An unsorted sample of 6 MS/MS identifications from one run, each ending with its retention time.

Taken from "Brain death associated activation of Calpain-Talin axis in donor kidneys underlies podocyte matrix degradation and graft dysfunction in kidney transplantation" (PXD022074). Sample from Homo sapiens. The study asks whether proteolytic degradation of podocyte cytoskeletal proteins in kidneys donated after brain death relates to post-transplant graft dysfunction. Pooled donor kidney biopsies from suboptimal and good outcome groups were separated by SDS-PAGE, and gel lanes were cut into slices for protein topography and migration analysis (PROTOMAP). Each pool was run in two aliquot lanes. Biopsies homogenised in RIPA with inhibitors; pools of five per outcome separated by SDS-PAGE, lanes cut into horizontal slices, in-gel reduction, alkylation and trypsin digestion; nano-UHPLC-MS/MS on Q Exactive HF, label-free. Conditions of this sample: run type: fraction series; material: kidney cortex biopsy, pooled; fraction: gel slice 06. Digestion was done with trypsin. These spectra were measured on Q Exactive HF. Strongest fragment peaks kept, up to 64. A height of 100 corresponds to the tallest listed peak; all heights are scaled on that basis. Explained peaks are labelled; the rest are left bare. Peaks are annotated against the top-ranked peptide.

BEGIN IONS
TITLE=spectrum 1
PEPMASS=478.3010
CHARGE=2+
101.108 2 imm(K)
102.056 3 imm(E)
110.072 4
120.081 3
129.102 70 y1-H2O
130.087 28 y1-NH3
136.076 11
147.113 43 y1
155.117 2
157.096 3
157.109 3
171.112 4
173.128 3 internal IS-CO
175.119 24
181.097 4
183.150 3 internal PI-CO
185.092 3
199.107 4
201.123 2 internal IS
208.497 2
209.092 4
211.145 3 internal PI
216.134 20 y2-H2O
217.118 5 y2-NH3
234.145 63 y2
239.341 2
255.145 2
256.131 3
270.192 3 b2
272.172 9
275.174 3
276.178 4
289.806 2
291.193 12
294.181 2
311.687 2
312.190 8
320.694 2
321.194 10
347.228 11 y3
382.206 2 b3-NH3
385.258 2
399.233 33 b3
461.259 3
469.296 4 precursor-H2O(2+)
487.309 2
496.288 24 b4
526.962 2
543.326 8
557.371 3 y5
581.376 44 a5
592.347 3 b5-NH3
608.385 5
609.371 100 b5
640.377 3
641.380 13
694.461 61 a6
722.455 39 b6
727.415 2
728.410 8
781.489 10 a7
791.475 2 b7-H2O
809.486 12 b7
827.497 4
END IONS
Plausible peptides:
  RLEPIISK	99%
tR = 30.2 min

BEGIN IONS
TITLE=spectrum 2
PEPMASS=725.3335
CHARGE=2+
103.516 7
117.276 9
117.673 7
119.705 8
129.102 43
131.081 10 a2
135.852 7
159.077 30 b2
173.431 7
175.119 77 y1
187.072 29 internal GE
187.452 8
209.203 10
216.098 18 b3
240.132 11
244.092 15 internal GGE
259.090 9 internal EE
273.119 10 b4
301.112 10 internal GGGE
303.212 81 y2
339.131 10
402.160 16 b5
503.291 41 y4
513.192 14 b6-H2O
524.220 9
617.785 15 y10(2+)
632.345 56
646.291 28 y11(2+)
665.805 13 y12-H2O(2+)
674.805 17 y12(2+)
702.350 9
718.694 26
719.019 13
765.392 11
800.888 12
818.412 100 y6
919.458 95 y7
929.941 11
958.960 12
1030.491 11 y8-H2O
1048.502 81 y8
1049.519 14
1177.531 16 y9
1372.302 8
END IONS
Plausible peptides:
  TGGGEETWEAEKR	99%
tR = 25.8 min

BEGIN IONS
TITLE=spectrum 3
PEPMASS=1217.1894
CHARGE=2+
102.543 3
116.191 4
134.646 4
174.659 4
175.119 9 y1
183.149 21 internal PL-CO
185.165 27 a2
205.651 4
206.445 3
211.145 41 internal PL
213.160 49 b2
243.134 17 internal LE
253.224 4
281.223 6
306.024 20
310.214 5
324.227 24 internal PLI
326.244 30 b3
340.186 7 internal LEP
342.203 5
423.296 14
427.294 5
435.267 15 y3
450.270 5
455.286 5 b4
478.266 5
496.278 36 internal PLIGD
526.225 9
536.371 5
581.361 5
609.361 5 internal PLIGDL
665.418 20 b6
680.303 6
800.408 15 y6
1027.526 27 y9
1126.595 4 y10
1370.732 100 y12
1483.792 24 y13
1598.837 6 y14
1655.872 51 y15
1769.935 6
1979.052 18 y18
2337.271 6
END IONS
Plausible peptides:
  VILEPLIGDLPFVGAVSMFFIR	99%
tR = 79.0 min

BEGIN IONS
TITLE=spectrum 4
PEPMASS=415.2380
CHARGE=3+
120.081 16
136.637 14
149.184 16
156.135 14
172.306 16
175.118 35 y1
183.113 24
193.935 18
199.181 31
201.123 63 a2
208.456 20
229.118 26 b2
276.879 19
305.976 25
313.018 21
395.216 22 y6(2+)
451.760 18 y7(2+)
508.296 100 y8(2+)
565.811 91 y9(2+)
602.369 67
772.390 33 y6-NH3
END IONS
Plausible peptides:
  LDLISELRER	99%
tR = 50.4 min

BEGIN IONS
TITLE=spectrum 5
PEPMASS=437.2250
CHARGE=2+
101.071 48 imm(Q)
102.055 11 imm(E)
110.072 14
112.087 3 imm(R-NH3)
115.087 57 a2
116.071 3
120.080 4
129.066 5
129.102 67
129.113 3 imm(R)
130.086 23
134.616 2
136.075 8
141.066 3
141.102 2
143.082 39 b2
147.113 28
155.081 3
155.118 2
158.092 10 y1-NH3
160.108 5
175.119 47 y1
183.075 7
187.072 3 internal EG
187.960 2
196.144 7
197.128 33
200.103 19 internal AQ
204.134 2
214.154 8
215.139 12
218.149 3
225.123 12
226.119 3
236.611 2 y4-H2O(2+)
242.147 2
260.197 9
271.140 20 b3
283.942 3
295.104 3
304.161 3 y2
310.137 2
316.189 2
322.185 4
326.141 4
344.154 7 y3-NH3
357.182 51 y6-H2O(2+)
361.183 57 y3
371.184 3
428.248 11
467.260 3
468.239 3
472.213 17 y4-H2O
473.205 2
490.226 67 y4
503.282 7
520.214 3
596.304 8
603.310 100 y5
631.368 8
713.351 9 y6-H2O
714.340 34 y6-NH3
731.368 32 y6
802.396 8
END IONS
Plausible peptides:
  AAQLEGER	99%
tR = 22.5 min

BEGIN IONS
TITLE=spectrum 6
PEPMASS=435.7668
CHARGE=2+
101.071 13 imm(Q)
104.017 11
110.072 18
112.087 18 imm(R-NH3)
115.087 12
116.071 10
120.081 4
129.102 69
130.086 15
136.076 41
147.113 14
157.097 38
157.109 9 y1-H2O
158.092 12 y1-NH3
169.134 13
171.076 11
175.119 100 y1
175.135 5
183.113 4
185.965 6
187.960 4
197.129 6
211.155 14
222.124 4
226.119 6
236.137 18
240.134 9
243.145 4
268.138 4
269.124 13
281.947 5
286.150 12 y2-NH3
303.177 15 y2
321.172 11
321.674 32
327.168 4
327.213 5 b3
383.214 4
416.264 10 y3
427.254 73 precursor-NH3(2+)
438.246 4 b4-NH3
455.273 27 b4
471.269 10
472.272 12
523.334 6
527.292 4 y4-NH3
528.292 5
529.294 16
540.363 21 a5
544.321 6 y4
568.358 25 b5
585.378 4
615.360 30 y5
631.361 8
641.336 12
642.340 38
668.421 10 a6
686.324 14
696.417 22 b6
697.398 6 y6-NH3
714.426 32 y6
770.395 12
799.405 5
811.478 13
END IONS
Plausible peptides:
  RVAQLQR	99%
tR = 21.5 min